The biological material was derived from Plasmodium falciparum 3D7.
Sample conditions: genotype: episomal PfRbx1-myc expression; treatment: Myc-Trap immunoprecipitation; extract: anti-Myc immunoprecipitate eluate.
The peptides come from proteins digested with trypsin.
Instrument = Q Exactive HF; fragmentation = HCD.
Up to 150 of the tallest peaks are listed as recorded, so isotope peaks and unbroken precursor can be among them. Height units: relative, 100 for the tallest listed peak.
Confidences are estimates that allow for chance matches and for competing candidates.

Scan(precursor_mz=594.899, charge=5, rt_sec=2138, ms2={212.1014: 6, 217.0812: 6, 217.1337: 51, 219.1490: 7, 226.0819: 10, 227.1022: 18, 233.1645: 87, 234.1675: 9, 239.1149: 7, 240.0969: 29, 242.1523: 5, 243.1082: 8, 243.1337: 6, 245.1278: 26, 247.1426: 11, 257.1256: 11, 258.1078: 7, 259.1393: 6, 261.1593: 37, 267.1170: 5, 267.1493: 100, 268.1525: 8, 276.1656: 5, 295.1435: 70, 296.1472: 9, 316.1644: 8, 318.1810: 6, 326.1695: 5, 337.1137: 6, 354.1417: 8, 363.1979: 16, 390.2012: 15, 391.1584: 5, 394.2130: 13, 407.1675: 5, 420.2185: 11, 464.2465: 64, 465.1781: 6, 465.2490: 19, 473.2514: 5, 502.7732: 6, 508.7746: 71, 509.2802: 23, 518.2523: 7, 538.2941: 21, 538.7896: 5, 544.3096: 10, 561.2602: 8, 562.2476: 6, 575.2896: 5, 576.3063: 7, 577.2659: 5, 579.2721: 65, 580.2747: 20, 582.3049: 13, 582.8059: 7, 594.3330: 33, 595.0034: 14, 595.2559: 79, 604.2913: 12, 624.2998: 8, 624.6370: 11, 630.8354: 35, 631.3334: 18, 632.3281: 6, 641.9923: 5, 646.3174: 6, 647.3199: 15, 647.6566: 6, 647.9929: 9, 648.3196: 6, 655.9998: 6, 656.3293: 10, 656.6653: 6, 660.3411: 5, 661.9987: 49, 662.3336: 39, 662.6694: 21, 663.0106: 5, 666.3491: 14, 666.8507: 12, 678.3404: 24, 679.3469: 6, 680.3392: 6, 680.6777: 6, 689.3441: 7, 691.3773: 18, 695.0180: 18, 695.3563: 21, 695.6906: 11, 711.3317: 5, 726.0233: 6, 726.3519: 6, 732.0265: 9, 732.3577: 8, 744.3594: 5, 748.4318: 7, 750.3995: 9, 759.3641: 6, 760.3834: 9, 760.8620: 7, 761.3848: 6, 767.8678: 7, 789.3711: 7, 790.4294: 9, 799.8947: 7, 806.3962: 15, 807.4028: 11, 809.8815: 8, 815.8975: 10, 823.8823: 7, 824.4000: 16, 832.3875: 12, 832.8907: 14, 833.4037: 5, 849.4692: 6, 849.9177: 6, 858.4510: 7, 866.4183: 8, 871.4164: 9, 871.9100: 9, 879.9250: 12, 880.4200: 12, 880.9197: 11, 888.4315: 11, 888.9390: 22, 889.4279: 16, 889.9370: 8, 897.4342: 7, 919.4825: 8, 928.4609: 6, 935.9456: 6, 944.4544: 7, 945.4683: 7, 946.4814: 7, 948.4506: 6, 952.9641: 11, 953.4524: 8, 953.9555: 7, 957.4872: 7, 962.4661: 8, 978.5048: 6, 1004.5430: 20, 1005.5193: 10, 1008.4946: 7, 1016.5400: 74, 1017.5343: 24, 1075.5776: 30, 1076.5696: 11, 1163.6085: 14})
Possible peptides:
  FLEQQNQVLQTKWELLQQVDTSTR, carrying a calcium ion in place of two protons (+37.947 Da) at an undetermined site [probable, 90%]
Source protein: Keratin, type II cytoskeletal 1 (KRT1, P04264)
Residues: 200-223
Taxon: Homo sapiens
Measured neutral mass: 2969.459 Da
Peak identities: a2 (233.1645), a2 iso1 (234.1675), y2-NH3 (259.1393), b2 (261.1593), y2 (276.1656), y3 (363.1979), b3 (390.2012), y4 (464.2465), y4 iso1 (465.2490), b4 (518.2523), y5-H2O (561.2602), y5-NH3 (562.2476), y5 (579.2721), y5 iso1 (580.2747), KWE[Cation:Ca]L internal (595.2559), y15+++ (624.2998), y15+++ iso1 (624.6370), b5 (646.3174), y16+++ (661.9987), y16+++ iso1 (662.3336), y16+++ iso2 (662.6694), y6 (678.3404), y6 iso1 (679.3469), y17+++ (695.0180), y17+++ iso1 (695.3563), y17+++ iso2 (695.6906), y7-NH3 (789.3711), y7 (806.3962), y7 iso1 (807.4028), b7 (888.4315), y15++ (935.9456), b15-H2O++ (953.4524), b15-H2O++ iso1 (953.9555), b15++ (962.4661)